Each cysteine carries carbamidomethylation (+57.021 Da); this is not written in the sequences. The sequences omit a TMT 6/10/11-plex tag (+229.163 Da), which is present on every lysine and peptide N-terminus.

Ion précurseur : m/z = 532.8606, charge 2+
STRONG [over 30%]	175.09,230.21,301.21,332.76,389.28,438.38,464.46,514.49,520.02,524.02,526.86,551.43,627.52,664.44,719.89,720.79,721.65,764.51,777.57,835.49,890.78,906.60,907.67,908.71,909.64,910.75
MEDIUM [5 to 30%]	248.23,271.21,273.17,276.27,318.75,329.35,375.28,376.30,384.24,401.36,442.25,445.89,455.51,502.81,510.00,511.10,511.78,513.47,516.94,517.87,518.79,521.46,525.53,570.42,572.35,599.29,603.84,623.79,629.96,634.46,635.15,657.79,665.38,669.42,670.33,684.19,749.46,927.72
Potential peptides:
* AIHLLLR | 0.80
Peak assignments: y1+ at 175.09; y2-NH3+ at 271.21; a1+ at 273.17; b1+ at 301.21; b4++ at 332.76; y3-NH3+ at 384.24; y3+ at 401.36; y4+ at 514.49; prec-H2O++ at 524.02; b3+ at 551.43; y5-NH3+ at 634.46; b4+ at 664.44; b4+ isotope at 665.38; y6+ at 764.51; b5+ at 777.57

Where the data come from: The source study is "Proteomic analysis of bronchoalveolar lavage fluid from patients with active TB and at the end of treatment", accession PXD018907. The material is from Homo sapiens. The sample: material: bronchoalveolar lavage fluid supernatant; mixed groups: active TB pretreatment and end of treatment in one TMT set; extract: albumin and IgG depleted, C18 StageTip fractionated peptides; fraction: fraction 9. Cleavage enzyme: trypsin. The fragmentation method was CID, and the measurements were made on Orbitrap Fusion Lumos. Fragment masses are of low resolution, good to about 0.5 m/z.